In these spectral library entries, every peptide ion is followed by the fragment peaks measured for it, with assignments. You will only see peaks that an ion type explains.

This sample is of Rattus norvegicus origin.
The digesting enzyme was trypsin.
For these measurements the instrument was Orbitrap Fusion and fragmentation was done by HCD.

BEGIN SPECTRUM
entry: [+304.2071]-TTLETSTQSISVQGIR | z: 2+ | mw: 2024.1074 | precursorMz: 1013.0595
               n              m/z    интенсивность        отнесение
-------------------------------------------------------------------
               1          175.119              599               y1
               2          305.214              474          tag ion
               3          345.224              214               y3
               4          378.266              178               a1
               5          406.262              999               b1
               6          456.255              178           y4-NH3
               7          473.282              269               y4
               8          507.309              587               b2
               9          572.351              172               y5
              10          592.398              208               a3
              11          602.382              159           b3-H2O
              12          620.393              500               b3
              13          659.382              385               y6
              14          721.440              230               a4
              15          749.435              613               b4
              16          772.466              186               y7
              17          850.483              330               b5
              18          859.497              252               y8
              19          987.556              211               y9
              20         1004.053              368       prec-H2O++
              21         1088.604              211              y10
              22         1175.635              375              y11
              23         1276.682              745              y12
              24         1405.724              447              y13
              25         1518.810              281              y14
              26         1619.855              373              y15
END SPECTRUM
Posterior probability: 0.99